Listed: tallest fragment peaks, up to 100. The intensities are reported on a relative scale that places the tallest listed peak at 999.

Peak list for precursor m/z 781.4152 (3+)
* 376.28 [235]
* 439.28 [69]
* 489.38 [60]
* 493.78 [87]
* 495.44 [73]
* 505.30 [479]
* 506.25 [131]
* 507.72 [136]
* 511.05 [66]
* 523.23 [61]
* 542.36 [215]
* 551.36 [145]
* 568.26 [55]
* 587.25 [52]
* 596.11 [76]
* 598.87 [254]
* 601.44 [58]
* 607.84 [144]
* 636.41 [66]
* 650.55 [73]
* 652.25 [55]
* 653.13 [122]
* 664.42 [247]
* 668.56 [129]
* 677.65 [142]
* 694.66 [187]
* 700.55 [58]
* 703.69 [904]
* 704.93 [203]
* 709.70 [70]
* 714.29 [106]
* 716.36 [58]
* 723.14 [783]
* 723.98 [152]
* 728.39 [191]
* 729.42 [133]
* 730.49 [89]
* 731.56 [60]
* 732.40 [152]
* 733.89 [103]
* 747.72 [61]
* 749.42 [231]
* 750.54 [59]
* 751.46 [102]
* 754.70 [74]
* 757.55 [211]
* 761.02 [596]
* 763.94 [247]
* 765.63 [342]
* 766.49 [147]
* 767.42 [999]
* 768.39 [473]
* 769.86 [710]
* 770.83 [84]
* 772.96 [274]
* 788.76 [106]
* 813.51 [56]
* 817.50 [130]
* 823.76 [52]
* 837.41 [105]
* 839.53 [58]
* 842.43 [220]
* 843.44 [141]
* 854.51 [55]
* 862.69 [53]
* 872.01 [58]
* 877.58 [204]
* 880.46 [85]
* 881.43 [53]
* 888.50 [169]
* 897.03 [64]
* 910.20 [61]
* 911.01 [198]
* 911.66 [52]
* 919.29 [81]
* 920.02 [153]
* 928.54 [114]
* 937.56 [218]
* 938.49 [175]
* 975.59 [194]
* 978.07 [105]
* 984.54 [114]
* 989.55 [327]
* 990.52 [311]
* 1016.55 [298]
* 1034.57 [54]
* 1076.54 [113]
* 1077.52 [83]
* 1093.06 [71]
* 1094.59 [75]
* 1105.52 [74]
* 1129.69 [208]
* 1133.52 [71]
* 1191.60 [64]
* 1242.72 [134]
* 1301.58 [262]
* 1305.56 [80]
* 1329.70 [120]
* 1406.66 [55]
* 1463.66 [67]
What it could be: {"[TMT6plex]-LEQELFSGGN[Deamidated]TGINFEK[TMT6plex]": "35%", "[TMT6plex]-LEQ[Deamidated]ELFSGGNTGINFEK[TMT6plex]": "20%", "[TMT6plex]-LEQELFSGGNTGIN[Deamidated]FEK[TMT6plex]": "15%"}
Neutral mass: 2341.224 Da
What each peak is (top candidate): b11^2 = 703.69, y2 = 505.30, b6 = 989.55, y1 = 376.28, y4-17 = 749.42, b5 = 842.43, b12^2 = 732.40, y11^2 = 677.65, b5+i = 843.44, y2+i = 506.25, b7 = 1076.54, b13^2 = 788.76, b7+i = 1077.52, b10 = 1305.56, b8 = 1133.52, b12 = 1463.66, y9-18 = 1191.60, y4-17+i = 750.54, y14^2 = 872.01, y3 = 652.25, b11 = 1406.66

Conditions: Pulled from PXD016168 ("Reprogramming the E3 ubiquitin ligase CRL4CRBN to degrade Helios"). Sample organism: Homo sapiens. Conditions of this sample: run type: fraction series; strain: Jurkat; material: cells; health: T-cell acute lymphoblastic leukemia cell line; time: 4 hours; tmt channels: vehicle (DMSO) x3, ALV1 1 µM, ALV2 1 µM; fraction: 4. Protease used: trypsin. Measured on Orbitrap Fusion Lumos (CID). Fragment masses are of low resolution, good to about 0.5 m/z.